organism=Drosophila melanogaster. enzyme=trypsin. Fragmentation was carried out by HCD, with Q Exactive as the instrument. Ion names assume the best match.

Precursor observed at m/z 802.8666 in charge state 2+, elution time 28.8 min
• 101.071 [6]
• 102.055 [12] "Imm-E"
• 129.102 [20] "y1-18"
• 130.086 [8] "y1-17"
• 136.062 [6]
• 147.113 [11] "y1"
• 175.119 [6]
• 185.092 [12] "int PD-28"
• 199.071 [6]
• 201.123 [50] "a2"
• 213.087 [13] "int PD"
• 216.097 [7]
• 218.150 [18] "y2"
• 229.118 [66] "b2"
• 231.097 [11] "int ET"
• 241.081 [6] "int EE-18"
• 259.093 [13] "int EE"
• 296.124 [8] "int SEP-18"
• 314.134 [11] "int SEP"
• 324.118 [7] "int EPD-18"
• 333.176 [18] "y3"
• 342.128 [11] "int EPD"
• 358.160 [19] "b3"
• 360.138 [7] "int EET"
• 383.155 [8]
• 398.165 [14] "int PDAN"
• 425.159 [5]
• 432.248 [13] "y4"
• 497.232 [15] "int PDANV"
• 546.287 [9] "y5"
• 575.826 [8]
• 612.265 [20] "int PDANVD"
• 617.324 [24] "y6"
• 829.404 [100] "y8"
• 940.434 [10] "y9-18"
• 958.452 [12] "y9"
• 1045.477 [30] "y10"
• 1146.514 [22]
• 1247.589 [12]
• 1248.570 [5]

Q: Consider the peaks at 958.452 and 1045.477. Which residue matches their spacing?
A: Peak-to-peak difference 87.025; matches serine (S), residue mass 87.032.

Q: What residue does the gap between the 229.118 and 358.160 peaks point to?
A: The peaks are 129.042 apart, matching glutamate (E) with residue mass 129.043.

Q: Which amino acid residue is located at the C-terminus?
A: K, lysine.

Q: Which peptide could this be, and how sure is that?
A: VEETTSEPDANVDAK, probability 99%

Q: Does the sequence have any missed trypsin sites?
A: Zero missed sites.

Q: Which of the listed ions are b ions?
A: b2 and b3.

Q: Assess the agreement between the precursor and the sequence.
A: That is an error of -1.7 ppm, since the calculated m/z is 802.8679.

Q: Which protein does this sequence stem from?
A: Protein spindle-F (spn-F, Q9V9Y9), residues 197 to 211.